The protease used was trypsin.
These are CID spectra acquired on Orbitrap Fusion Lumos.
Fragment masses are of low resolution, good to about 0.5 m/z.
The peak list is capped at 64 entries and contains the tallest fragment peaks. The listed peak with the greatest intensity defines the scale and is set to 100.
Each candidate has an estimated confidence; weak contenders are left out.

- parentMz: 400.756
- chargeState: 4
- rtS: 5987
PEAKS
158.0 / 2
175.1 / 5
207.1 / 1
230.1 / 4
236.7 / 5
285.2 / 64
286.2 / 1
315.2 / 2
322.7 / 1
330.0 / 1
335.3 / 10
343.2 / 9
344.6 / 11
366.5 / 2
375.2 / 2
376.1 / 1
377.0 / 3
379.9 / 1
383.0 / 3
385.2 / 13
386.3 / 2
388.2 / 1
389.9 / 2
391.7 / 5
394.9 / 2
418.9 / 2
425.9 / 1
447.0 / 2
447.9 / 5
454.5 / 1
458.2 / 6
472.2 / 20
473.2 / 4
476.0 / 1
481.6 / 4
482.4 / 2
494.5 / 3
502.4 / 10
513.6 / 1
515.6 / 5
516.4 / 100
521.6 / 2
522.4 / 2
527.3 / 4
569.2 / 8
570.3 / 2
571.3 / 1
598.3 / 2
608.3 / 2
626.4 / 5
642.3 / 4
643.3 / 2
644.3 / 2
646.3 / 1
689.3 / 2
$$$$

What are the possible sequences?
[+229.1629]-IPK[+229.1629]PHPPLSR
Est. probability: 99%
Next best: n/a

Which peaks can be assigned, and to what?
{"175.1": "y1 +R", "375.2": "y3 +LS", "472.2": "y4 +P", "569.2": "y5 +P", "285.2": "y5^2+", "343.2": "b1 +[+229.1629]-I", "447.9": "b4^2+ +PK[+229.1629]P", "516.4": "b5^2+ +H", "315.2": "a1", "344.6": "b5^3+ or y6-18^2+", "473.2": "y4 iso1", "570.3": "y5 iso1"}